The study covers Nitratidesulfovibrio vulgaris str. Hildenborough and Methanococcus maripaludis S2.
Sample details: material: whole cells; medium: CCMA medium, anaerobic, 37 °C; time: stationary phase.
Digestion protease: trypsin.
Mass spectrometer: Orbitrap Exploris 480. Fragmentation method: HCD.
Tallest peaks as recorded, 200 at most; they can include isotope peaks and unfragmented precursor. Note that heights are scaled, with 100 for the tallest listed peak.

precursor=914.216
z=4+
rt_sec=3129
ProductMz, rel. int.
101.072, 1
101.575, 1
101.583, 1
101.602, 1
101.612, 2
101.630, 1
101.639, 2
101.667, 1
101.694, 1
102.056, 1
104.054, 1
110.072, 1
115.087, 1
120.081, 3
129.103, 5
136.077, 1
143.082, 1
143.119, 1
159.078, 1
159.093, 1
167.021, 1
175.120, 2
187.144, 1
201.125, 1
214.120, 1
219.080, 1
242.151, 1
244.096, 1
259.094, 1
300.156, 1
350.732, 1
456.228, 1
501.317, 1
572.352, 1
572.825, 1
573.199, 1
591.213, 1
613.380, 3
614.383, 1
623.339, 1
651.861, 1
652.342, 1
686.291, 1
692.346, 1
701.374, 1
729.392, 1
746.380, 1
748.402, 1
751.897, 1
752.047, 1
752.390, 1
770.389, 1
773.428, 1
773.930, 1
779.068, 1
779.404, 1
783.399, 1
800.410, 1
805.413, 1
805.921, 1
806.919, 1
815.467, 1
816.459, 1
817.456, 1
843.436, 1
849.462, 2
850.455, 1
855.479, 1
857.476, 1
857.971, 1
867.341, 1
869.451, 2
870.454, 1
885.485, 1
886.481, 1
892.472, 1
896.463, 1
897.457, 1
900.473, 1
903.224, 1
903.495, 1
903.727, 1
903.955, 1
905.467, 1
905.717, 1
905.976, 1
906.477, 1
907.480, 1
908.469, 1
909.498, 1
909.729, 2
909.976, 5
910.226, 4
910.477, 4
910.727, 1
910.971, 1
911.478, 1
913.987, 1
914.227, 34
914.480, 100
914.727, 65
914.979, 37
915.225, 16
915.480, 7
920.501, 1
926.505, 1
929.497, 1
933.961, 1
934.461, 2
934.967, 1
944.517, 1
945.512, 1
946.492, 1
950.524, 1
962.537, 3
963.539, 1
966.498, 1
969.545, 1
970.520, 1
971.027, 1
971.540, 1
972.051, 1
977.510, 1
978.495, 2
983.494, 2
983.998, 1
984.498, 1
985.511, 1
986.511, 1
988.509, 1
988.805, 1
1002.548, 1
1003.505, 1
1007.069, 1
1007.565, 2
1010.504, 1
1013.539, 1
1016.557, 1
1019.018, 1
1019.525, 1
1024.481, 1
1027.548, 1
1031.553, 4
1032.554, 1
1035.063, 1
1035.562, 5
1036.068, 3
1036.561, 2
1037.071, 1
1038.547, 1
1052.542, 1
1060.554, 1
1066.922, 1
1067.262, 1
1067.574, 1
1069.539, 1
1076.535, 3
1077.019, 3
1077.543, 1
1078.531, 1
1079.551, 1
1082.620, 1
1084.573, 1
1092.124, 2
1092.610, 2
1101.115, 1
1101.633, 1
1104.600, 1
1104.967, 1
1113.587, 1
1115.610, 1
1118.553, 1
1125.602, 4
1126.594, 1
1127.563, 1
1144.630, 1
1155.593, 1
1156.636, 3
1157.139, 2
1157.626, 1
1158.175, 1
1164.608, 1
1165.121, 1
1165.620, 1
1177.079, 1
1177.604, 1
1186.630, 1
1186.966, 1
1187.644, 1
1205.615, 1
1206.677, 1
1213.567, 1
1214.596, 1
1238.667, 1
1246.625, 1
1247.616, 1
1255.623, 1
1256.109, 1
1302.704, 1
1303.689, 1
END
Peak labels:
- y1, 175.120
- y5, 501.317
- y6, 572.352
- y7 2+, 350.732
- y8, 815.467
- y9, 944.517
- y10, 1031.553
- y11, 1144.630
- y11 2+, 572.825
- y12 2+, 623.339
- y13, 1302.704
- y13 2+, 651.861
- b2, 201.125
- b6, 692.346
- b14 2+, 805.413
- b15 2+, 869.451
- b16 2+, 933.961
- b17 2+, 983.494
- b18 2+, 1019.018
- b19 2+, 1076.535
- b23 2+, 1255.623
- y9-H2O, 926.505
- y10-H2O, 1013.539
- y18-H2O 2+, 885.485
- b18-NH3 2+, 1010.504
- b20-NH3 2+, 1118.553
- b23-H2O 2+, 1246.625
- parent-H2O 4+, 909.729
- parent-NH3 4+, 909.976
- parent 4+, 914.227
- AEV internal, 300.156
- imm. Q, 101.072
- imm. E, 102.056
- imm. F, 120.081
- imm. Y, 136.077
- b14 2+ M+1, 805.921
- parent-NH3 4+ M+1, 910.226
- parent-NH3 4+ M+2, 910.477
- parent-NH3 4+ M+3, 910.727
- parent 4+ M+1, 914.480
- parent 4+ M+2, 914.727
- parent 4+ M+3, 914.979
- b16 2+ M+1, 934.461
- b16 2+ M+2, 934.967
- y9 M+1, 945.512
- b17 2+ M+1, 983.998
- b17 2+ M+2, 984.498
- b18 2+ M+1, 1019.525
- y10 M+1, 1032.554
Candidates, best first:
1) SLRGYDTAEVDRFVQEVADTVGTLSEDKAALAAR (0.90)
Mods: none; Calculated mass: 3652.8333 Da; Cleavages seen: 18 of 33; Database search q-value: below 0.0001; From protein: Cell division initiation protein DivIVA (divIVA, Q72CB0); Residues: 16-49; Species: Nitratidesulfovibrio vulgaris
Probably mixed in: DMQDTLYITESILMR (2+, m/z 914.95): b5 591.213, y7 849.462, y8 962.537, y9 1125.602